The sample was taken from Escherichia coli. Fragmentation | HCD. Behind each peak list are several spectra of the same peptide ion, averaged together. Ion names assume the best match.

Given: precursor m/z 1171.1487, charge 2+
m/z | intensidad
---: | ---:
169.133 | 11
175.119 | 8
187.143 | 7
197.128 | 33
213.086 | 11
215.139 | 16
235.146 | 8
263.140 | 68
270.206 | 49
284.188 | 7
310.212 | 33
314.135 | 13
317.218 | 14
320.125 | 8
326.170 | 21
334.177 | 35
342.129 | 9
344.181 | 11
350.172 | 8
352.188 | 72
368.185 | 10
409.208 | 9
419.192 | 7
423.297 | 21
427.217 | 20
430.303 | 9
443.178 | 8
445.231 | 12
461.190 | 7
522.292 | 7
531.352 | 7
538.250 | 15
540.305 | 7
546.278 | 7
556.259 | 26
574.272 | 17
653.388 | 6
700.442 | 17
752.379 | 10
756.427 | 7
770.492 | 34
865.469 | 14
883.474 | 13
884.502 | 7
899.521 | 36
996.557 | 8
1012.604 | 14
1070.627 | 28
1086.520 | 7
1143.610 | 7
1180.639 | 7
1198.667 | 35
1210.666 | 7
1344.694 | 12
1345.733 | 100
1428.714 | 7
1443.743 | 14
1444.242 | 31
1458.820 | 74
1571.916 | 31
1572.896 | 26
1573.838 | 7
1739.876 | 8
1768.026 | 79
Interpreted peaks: y13 1345.733, y17 1768.026, y14 1458.820, y9 899.521, y12 1198.667, b2-H2O 197.128, int. PVI 310.212, y15 1571.916, b5-H2O 556.259, y15 13C 1572.896, b3-H2O 326.170, int. PVII 423.297, b4-H2O 427.217, b5 574.272, b2 215.139, y3 317.218, b8-H2O 865.469, y10 1012.604, b8 883.474, b4 445.231, b3 344.181, b7-H2O 752.379, y4 430.303, b9 996.557, int. TETE 461.190, a2 187.143, a5 546.278, y5 531.352
Proposed sequence: LTETEPVIIFEGIEAPATLGLK (confident)
Elemental formula: C108H177N23O34 | Calculated monoisotopic mass: 2340.2828 Da | Matched intensity: 55% | Backbone bonds with an ion: 13 of 21 | Protein: Diguanylate cyclase DgcM (dgcM, P77302) | Organism: Escherichia coli | Order taken from the database: L1-T2, P6-V7, E11-G12, E14-A17, G20-K22